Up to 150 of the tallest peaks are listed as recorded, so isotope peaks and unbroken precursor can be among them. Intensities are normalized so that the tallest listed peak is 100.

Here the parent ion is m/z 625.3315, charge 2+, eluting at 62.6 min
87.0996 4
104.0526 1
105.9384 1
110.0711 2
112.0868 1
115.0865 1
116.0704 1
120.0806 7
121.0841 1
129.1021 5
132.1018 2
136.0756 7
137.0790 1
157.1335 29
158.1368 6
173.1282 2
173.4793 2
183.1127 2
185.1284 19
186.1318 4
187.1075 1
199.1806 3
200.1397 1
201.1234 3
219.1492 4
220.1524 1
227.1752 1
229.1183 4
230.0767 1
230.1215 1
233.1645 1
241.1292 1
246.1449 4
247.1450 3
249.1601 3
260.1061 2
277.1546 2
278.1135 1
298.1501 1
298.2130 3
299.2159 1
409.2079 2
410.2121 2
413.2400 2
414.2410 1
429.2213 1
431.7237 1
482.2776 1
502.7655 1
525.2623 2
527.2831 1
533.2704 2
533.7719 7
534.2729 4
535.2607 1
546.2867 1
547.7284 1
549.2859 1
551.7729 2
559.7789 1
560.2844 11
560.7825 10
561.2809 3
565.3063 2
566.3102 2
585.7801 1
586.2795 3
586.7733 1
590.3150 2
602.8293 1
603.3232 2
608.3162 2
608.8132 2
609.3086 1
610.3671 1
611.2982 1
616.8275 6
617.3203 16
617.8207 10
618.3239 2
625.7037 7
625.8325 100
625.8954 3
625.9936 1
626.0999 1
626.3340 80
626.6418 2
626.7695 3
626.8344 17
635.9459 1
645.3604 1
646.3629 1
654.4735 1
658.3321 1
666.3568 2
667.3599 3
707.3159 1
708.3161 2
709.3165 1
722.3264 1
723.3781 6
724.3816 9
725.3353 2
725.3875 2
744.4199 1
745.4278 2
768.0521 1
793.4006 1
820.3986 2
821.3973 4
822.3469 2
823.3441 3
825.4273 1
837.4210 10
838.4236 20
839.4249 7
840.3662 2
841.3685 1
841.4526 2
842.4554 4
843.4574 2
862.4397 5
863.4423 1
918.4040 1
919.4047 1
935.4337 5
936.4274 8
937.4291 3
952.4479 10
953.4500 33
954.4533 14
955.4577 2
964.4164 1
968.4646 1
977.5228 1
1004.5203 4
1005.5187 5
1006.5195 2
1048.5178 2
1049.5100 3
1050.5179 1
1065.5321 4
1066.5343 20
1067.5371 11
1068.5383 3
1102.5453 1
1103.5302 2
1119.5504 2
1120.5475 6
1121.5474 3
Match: ALLDNGTRYNL
Estimated confidence: 99%
Elemental formula: C54H88N16O18
Calculated mass: 1248.6463 Da
Explained intensity: 19%
Backbone bonds with an ion: 9 of 10
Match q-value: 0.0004
Protein match: Serine/threonine-protein phosphatase 4 regulatory subunit 3B (PPP4R3B, Q5MIZ7)
Position in protein: 621-631
Taxon: Homo sapiens
Neutral mass: 1248.648 Da
Order taken from the database: A1-L2
Ion assignments: 157.1335 = a2, 185.1284 = b2, 952.4479 = y8, 837.4210 = y7, 136.0756 = imm. Y, 158.1368 = a2 13C, 723.3781 = y6, 186.1318 = b2 13C, 229.1183 = y2-NH3, 1065.5321 = y9, 246.1449 = y2, 1004.5203 = b9, 298.2130 = b3, 820.3986 = y7-NH3, 666.3568 = y5, 841.4526 = b8, 132.1018 = y1, 565.3063 = y4, 413.2400 = b4, 409.2079 = y3, 533.2704 = y9^2, 230.1215 = y2-NH3 13C, 299.2159 = b3 13C, 429.2213 = int. NGTR, 414.2410 = b4 13C, 535.2607 = int. TRYN, 112.0868 = imm. R-NH3, 527.2831 = b5, 559.7789 = b10^2, 502.7655 = b9^2, 137.0790 = imm. Y 13C

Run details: Material from Homo sapiens was analysed. Sample conditions: run type: fraction series; strain: SK-N-MC expressing HLA-A*02:01; material: cells; health: Ewing sarcoma; treatment: interferon gamma; dose: 100 IU/mL; time: 24 h; extract: HLA class I peptides (bb7.2 immunoprecipitation); fraction: 10. The analysis was done without digesting the sample with a protease. Mass spectrometer: Orbitrap Fusion. Fragmentation method: HCD.